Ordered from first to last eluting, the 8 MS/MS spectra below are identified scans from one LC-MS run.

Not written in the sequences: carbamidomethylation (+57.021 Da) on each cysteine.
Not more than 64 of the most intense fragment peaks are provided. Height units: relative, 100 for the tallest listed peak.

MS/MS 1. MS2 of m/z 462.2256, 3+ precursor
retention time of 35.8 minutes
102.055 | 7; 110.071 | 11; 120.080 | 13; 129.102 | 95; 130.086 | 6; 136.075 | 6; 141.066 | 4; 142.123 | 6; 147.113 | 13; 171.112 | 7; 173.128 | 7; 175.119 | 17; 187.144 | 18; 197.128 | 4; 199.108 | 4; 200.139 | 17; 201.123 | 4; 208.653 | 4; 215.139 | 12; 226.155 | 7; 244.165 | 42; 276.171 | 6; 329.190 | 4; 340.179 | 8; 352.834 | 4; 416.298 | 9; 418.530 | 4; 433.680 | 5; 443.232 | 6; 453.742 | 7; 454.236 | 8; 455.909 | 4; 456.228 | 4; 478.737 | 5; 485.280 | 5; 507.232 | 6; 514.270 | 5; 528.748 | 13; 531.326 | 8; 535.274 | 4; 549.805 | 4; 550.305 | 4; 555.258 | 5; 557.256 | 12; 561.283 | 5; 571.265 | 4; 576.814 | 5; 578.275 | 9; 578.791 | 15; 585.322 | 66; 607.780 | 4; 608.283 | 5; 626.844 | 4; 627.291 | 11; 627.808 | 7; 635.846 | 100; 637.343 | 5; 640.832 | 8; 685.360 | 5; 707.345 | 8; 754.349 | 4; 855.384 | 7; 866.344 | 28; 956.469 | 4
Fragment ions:
y1 +R: 175.119
y3 +GP: 329.190
y5 +TM: 561.283
y12++: 607.780
b2 +IG: 171.112
b11++: 528.748
b12++ +G: 557.256
y8-NH3: 855.384
y13-H2O++: 627.291
a3: 244.165
prec-H2O+++: 456.228
immonium H: 110.071
y12++ isotope: 608.283
Shortlist:
  IGTGPSSSHTMGPR (high, 90%)

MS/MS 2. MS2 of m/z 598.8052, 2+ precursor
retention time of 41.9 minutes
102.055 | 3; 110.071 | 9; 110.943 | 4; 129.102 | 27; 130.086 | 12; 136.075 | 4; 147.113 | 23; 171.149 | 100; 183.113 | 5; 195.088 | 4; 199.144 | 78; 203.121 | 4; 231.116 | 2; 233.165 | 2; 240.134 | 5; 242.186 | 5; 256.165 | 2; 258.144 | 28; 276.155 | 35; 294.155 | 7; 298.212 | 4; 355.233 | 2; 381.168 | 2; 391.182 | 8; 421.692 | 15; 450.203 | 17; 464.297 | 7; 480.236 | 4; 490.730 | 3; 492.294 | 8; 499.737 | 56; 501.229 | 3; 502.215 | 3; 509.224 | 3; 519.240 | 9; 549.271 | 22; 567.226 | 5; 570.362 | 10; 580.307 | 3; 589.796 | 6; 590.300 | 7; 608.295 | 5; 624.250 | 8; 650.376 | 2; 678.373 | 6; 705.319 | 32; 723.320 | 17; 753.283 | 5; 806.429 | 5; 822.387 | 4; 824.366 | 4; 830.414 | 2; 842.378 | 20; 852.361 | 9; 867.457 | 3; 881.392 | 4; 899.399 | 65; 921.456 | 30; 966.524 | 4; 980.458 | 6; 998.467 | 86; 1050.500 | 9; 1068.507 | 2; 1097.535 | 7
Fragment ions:
y1 +K: 147.113
y2 +E: 276.155
y3 +D: 391.182
y4 +Q: 519.240
y5 +W: 705.319
y6 +H: 842.378
y6++: 421.692
y7 +G: 899.399
y7++: 450.203
y8 +V: 998.467
y8++: 499.737
y9 +V: 1097.535
y9++: 549.271
b2 +VV: 199.144
b3 +V: 298.212
b4 +G: 355.233
b5 +H: 492.294
b6 +W: 678.373
b7 +Q: 806.429
b8 +D: 921.456
b9 +E: 1050.500
y1-H2O: 129.102
y1-NH3: 130.086
y2-H2O: 258.144
y4-H2O: 501.229
y4-NH3: 502.215
y6-H2O: 824.366
y7-H2O: 881.392
y8-H2O: 980.458
y8-H2O++: 490.730
a2: 171.149
a5: 464.297
a6: 650.376
prec-H2O++: 589.796
GH internal: 195.088
VVG internal: 256.165
VGH internal: 294.155
GHW internal: 381.168
VGHW internal: 480.236
GHWQ internal: 509.224
HWQD internal: 567.226
immonium E: 102.055
immonium H: 110.071
prec-H2O++ isotope: 590.300
Shortlist:
  VVVGHWQDEK (very high, 99%)

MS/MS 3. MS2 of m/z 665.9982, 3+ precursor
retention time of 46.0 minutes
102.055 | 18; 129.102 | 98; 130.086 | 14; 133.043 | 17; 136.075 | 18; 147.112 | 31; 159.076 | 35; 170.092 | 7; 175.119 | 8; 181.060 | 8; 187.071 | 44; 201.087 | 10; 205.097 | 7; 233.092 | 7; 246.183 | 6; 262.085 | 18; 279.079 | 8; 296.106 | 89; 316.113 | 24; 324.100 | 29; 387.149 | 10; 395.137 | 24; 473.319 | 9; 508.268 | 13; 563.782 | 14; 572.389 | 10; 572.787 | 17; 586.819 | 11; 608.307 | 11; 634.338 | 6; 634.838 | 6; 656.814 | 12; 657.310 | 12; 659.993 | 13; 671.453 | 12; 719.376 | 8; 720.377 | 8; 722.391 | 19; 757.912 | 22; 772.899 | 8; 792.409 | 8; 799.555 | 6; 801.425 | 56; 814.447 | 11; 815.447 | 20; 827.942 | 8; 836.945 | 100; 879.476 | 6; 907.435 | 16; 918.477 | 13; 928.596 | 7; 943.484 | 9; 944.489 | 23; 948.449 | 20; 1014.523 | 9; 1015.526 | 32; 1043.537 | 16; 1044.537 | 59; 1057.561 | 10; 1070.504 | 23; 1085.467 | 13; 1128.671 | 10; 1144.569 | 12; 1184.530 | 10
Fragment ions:
y1 +K: 147.112
y4 +AVR: 473.319
y5 +V: 572.389
y6 +V: 671.453
y7 +K: 799.555
y8 +E: 928.596
y10 +AE: 1128.671
y13++ +DAE: 722.391
y14++ +A: 757.912
y15++ +S: 801.425
y16++ +A: 836.945
y17++ +Y: 918.477
b2 +CY: 324.100
b3 +A: 395.137
y1-H2O: 129.102
y1-NH3: 130.086
y16-H2O++: 827.942
a1: 133.043
a2: 296.106
prec-H2O+++: 659.993
AS internal: 159.076
AD internal: 187.071
AE internal: 201.087
DAE internal: 316.113
ADAE internal: 387.149
immonium E: 102.055
immonium Y: 136.075
Shortlist:
  CYASADAEAEEKVVAVRK (very high, 99%)

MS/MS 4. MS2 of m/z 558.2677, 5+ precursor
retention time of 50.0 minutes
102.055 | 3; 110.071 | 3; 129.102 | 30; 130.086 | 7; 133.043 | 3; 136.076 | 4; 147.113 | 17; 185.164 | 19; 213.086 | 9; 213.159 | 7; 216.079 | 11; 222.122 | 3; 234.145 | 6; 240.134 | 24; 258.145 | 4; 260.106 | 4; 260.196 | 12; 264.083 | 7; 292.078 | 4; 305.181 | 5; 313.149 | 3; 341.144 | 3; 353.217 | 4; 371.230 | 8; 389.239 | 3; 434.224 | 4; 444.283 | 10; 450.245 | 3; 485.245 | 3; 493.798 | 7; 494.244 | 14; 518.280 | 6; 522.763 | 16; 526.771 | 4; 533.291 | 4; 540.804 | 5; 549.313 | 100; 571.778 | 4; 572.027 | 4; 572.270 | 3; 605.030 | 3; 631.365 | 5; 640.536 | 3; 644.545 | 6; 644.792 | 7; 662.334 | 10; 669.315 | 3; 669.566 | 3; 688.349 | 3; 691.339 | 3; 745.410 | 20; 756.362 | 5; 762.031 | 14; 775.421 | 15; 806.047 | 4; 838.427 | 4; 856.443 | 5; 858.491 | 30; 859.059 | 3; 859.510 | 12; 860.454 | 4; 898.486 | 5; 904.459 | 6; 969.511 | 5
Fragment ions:
y1 +K: 147.113
y2 +S: 234.145
y4 +PI: 444.283
y6 +ED: 688.349
y8 +PI: 898.486
y18+++: 691.339
y20+++ +PD: 762.031
y22+++ +CM: 859.059
b2 +IV: 213.159
y1-H2O: 129.102
y1-NH3: 130.086
a2: 185.164
immonium E: 102.055
immonium H: 110.071
immonium C(cam): 133.043
Shortlist:
  IVCMPDHNTPTHDQDKPIEDPISK (high, 90%)
Probable co-eluting peptide: EKINLEELK (2+), giving b2 258.145, y2 260.196, b3 371.230, y3 389.239, y4 518.280, y5 631.365, y6 745.410, b7 856.443, y7 858.491

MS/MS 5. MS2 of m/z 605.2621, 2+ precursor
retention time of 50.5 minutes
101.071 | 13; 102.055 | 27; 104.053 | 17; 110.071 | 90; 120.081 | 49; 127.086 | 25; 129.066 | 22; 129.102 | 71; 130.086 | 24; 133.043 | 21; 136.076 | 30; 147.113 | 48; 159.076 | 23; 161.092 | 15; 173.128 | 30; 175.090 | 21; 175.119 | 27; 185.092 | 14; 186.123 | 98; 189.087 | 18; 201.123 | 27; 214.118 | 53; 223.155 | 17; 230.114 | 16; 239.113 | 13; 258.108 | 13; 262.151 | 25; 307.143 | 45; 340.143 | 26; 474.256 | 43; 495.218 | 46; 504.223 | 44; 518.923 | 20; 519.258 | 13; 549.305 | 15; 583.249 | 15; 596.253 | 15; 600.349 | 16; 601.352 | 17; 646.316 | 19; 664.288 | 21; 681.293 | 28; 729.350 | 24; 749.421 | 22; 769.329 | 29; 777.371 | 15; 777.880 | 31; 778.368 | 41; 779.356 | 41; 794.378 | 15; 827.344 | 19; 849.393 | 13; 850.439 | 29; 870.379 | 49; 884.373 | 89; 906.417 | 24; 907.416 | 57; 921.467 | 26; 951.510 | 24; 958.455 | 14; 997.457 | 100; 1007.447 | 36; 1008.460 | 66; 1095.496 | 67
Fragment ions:
y1 +K: 147.113
y2 +C: 307.143
y4 +FE: 583.249
y5 +W: 769.329
y6 +T: 870.379
y7 +H: 1007.447
y7++: 504.223
b3 +AMH: 340.143
y1-H2O: 129.102
y1-NH3: 130.086
y7-H2O++: 495.218
a2: 175.090
prec-H2O++: 596.253
immonium E: 102.055
immonium M: 104.053
immonium H: 110.071
immonium F: 120.081
immonium C(cam): 133.043
Shortlist:
  AMHTWFECK (very high, 99%)

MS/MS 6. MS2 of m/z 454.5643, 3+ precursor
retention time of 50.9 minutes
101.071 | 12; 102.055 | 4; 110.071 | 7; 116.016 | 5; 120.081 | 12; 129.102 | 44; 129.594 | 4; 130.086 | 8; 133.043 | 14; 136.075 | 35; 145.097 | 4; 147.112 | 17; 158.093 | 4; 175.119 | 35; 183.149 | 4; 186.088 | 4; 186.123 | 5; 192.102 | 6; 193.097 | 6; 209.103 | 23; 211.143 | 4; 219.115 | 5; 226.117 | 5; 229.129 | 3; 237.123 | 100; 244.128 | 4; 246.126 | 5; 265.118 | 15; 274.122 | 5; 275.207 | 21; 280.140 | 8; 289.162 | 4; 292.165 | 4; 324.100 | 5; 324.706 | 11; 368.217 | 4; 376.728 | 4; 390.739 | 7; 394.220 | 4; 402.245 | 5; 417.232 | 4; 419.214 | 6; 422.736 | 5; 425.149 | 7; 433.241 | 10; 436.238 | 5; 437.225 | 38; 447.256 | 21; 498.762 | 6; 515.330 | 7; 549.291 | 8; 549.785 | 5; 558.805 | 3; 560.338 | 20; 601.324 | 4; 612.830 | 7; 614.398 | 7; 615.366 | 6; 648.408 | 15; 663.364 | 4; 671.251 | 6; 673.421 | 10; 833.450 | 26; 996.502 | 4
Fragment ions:
y1 +K: 147.112
y2 +K: 275.207
y4 +GD: 447.256
y5 +L: 560.338
y6 +I: 673.421
y7 +C: 833.450
y7++: 417.232
y8++ +Y: 498.762
y9++ +T: 549.291
b2 +TY: 265.118
y1-H2O: 129.102
y1-NH3: 130.086
y2-NH3++: 129.594
b5-H2O: 671.251
a2: 237.123
DK internal: 244.128
CI-CO internal: 246.126
CI internal: 274.122
YC internal: 324.100
TYC internal: 425.149
immonium C(cam): 133.043
immonium Y: 136.075
Shortlist:
  TYTYCILGDKK (very high, 99%)

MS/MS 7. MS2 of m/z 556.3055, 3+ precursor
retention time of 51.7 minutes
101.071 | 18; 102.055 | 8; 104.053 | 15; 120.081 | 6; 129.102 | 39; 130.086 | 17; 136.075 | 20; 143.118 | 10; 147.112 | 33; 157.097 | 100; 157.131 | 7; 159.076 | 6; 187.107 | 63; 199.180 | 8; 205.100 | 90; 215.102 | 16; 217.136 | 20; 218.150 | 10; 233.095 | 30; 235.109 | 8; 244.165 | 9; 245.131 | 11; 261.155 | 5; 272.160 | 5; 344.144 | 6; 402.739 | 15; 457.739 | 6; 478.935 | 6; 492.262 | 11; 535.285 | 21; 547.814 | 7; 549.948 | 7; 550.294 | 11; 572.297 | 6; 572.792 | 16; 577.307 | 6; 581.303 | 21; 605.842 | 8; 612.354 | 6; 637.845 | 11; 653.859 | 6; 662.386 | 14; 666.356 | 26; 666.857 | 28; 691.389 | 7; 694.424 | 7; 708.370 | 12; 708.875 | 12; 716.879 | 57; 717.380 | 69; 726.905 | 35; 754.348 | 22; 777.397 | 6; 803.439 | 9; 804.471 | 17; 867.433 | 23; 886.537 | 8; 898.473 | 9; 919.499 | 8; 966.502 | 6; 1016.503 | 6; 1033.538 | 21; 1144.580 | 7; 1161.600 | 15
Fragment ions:
y1 +K: 147.112
y10++: 605.842
y11++ +L: 662.386
y12++ +E: 726.905
b2 +DV: 215.102
b3 +E: 344.144
y1-H2O: 129.102
y1-NH3: 130.086
a2: 187.107
immonium E: 102.055
Shortlist:
  DVELEKEVLKEAHK (high, 90%)
Probable co-eluting peptide: TMTGIQNDLRPGYAK (3+), giving y2 218.150, b2 233.095, y5 535.285, y6 691.389, y7 804.471, y8 919.499, y9 1033.538, y10 1161.600

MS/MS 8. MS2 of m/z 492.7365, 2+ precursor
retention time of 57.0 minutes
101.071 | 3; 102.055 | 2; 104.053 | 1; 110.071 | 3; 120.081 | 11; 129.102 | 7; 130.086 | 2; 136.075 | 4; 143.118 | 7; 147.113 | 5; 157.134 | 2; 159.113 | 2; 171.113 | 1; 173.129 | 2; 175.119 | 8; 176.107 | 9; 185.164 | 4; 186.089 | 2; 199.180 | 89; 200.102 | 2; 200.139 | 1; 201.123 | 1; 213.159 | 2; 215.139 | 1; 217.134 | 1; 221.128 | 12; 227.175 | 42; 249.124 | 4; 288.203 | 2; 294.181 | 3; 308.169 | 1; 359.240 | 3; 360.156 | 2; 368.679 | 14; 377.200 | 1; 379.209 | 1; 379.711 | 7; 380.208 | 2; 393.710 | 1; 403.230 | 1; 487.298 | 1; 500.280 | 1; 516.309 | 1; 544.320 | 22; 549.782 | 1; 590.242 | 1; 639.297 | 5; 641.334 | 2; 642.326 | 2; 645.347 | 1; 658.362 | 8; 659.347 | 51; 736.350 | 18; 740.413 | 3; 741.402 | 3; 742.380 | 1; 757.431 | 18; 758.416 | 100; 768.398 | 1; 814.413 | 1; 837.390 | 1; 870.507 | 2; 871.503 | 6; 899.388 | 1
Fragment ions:
y1 +K: 147.113
y3 +TE: 377.200
y5 +FD: 639.297
y6 +P: 736.350
y6++: 368.679
y7 +T: 837.390
b2 +FT: 249.124
y1-H2O: 129.102
y1-NH3: 130.086
a2: 221.128
immonium E: 102.055
immonium F: 120.081
Shortlist:
  FTPFDTEK (high, 90%)

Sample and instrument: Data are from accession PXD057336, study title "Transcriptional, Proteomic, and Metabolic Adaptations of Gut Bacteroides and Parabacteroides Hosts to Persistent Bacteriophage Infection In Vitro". The proteins had been digested by trypsin. The peptide ions were fragmented by HCD; the mass spectrometer was Orbitrap Exploris 480.